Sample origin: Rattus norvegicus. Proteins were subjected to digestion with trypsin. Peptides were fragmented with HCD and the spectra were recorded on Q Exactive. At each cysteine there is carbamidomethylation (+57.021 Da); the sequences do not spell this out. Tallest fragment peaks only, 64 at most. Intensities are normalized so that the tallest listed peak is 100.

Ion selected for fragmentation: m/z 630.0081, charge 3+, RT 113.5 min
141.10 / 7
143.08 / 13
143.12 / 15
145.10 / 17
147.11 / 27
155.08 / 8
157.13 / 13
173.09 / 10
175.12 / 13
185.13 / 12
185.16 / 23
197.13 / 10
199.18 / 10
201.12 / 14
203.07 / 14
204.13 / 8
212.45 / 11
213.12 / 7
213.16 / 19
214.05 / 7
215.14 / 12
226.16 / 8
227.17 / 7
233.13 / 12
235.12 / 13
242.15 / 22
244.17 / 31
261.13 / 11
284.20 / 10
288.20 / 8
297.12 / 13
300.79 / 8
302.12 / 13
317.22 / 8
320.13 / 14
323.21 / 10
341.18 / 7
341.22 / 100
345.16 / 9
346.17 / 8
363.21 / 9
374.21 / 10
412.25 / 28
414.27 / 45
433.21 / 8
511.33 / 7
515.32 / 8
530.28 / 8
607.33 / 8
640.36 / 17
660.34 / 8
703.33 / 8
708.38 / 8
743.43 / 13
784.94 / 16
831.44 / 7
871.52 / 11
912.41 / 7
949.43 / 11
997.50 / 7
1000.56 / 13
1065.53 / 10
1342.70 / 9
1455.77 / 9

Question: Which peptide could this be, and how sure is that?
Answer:
1) ATM[Oxidation]LIENVEKDLTPGLK (confidence 99%)

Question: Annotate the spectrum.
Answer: 145.10 [a2+]; 147.11 [y1+]; 155.08 [b2-H2O+]; 173.09 [b2+]; 302.12 [b3-H2O+]; 317.22 [y3+]; 320.13 [b3+]; 363.21 [y7-H2O++]; 374.21 [M[Oxidation]LI internal]; 414.27 [y4+]; 433.21 [b4+]; 515.32 [y5+]; 607.33 [y11++]; 743.43 [y7+]; 784.94 [y14++]; 871.52 [y8+]; 1000.56 [y9+]; 1342.70 [y12+]